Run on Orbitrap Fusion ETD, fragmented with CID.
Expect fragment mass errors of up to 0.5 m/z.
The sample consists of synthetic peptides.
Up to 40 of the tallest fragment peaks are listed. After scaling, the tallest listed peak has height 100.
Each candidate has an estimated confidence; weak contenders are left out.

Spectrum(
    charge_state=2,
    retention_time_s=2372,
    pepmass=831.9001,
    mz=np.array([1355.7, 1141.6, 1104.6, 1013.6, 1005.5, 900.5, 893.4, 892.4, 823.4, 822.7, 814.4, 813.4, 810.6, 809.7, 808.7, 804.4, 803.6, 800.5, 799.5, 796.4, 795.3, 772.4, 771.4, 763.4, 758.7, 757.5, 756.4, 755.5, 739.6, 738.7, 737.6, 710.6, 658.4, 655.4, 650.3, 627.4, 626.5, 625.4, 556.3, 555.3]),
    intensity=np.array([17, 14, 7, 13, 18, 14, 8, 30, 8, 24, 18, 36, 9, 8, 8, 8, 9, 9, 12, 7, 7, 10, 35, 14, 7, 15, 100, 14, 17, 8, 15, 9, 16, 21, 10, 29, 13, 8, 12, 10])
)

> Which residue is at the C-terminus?
Cysteine (C).

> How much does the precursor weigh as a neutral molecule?
Result 1661.786 Da; calc: (m/z − 1.00728) × 2.

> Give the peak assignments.
650.3 y5, 763.4 y6 +L, 892.4 y7 +E, 1005.5 y8 +I, 1104.6 y9 +V, 658.4 b6, 771.4 b7 +I, 900.5 b8 +E, 1013.6 b9 +L, 1141.6 b10 +Q, 1355.7 b12 +DV, 772.4 b7 iso1, 893.4 y7 iso1

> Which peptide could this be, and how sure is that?
DSKVEVIELQDVEC(+57.02) 99%

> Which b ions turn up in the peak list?
b6, b7, b8, b9, b10 and b12.

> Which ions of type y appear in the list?
y5, y6, y7, y8 and y9.